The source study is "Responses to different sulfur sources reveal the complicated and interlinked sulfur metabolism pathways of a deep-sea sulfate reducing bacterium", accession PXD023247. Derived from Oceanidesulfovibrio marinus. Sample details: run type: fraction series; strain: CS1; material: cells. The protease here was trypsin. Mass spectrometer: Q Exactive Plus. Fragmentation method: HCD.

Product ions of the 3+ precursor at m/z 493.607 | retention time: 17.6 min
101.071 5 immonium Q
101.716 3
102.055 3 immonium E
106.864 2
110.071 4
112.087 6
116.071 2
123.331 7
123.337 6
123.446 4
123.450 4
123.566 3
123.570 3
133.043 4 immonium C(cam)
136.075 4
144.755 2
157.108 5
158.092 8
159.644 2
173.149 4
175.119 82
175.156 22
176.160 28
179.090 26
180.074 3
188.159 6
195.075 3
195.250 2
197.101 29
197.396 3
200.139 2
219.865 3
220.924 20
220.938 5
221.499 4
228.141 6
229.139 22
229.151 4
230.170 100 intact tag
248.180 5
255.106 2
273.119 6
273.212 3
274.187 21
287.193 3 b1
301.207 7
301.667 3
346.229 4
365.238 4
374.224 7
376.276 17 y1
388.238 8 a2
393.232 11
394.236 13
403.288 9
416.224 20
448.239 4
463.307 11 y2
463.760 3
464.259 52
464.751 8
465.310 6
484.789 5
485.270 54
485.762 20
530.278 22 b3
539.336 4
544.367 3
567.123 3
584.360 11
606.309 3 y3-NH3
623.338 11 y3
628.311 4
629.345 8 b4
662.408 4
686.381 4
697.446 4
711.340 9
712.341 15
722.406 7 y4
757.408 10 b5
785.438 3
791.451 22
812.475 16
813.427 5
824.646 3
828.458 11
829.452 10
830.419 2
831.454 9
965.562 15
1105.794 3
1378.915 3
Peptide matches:
* [+229.1629]-GENVQVC[+57.0215]SK[+229.1629]: good
Chemical formula: C56[13C]8H109N15[15N]2O20S | Theoretical neutral mass: 1477.7965 Da | Protein match: Dihydroorotate dehydrogenase electron transfer subunit (DQK91_20005, A0A6P1ZAX2) | Residues: 253-261 | Protein's organism: Oceanidesulfovibrio marinus | Neutral mass: 1477.799 Da | Residues whose order the peaks leave open: E2-N3